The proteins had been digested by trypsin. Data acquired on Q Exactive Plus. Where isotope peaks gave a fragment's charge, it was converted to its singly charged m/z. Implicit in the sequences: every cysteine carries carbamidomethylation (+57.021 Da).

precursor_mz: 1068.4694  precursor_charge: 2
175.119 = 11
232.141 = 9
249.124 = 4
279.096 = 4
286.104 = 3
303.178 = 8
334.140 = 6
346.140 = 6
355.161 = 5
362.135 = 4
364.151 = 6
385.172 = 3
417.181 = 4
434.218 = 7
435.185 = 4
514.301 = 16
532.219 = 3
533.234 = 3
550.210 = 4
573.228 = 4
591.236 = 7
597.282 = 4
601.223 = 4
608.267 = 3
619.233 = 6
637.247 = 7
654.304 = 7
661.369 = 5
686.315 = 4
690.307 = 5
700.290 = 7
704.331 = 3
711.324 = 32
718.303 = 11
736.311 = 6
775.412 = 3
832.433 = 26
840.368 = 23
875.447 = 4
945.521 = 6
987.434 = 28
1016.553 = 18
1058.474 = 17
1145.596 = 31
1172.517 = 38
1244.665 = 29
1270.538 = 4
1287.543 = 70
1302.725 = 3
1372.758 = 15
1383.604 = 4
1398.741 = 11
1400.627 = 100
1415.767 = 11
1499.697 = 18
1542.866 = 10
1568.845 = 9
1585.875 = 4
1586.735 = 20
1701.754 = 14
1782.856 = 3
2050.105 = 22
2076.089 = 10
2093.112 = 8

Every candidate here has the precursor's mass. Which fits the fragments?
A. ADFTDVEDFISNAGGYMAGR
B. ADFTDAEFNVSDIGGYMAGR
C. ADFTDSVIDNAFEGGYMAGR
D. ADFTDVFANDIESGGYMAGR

C.

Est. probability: 99%
Fragment ions: {"175.119": "y1", "232.141": "y2", "303.178": "y3", "434.218": "y4", "597.282": "y5", "654.304": "y6", "711.324": "y7", "840.368": "y8", "987.434": "y9", "1058.474": "y10", "1172.517": "y11", "1287.543": "y12", "1400.627": "y13", "1499.697": "y14", "1586.735": "y15", "1701.754": "y16", "334.140": "b3", "435.185": "b4", "550.210": "b5", "637.247": "b6", "736.311": "b7", "1383.604": "y13-NH3", "417.181": "b4-H2O", "619.233": "b6-H2O", "718.303": "b7-H2O", "249.124": "int(FT)", "346.140": "int(DFT-H2O)", "364.151": "int(DFT)"}